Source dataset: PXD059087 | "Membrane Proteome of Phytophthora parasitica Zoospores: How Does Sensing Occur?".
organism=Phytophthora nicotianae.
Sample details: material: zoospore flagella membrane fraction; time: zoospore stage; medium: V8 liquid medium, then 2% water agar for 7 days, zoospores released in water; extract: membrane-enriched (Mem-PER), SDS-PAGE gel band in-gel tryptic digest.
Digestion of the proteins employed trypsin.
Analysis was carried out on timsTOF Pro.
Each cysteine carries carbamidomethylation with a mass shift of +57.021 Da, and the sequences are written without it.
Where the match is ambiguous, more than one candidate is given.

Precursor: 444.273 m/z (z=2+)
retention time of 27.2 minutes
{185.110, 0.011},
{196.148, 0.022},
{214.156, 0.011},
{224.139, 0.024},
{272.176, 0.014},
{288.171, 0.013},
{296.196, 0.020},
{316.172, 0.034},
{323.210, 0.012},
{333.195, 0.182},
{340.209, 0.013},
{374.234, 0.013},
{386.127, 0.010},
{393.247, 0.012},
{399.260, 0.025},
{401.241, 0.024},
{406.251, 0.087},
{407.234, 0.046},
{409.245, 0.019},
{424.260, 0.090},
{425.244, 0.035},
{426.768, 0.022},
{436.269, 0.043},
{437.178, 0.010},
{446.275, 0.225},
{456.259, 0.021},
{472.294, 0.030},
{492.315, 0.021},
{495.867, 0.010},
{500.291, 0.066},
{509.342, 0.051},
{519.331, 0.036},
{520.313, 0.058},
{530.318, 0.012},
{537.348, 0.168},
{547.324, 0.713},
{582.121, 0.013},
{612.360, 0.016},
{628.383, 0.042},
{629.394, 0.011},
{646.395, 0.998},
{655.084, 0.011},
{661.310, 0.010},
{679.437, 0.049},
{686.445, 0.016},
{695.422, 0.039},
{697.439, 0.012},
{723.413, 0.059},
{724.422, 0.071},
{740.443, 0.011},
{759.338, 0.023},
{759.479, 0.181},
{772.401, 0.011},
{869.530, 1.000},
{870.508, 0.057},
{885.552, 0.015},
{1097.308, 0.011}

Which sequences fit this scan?
QIVTLWK
Probability: 0.99

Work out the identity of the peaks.
214.156	a(2)
224.139	b(2)-H2O
323.210	b(3)-H2O
333.195	y(2)
424.260	b(4)-H2O
425.244	b(4)-NH3
446.275	y(3)
500.291	int VTLW
537.348	b(5)-H2O
547.324	y(4)
628.383	y(5)-H2O
646.395	y(5)
723.413	b(6)-H2O
759.479	y(6)